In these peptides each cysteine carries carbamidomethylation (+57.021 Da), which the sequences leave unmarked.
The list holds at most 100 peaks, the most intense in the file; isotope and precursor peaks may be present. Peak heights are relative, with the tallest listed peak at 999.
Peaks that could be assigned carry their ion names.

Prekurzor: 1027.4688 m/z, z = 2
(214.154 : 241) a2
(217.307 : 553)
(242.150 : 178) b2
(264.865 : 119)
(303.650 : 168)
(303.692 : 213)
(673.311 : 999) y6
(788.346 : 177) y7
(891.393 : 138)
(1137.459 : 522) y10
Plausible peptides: {"QITISNM(+15.99)IYADDPDANEK": "tentative"}
Measured neutral mass: 2052.923 Da

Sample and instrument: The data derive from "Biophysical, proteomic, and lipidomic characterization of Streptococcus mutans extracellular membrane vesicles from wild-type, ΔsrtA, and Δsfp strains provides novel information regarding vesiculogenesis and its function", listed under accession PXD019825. This one is from Streptococcus mutans serotype C. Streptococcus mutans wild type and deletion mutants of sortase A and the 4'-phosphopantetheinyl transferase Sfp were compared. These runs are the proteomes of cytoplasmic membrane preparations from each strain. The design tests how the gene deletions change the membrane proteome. Experimental condition: material: cytoplasmic membrane; medium: Terleckyj defined medium; genotype: wild type. Proteins were proteolysed with trypsin. The mass spectrometer used for acquisition was Q Exactive HF.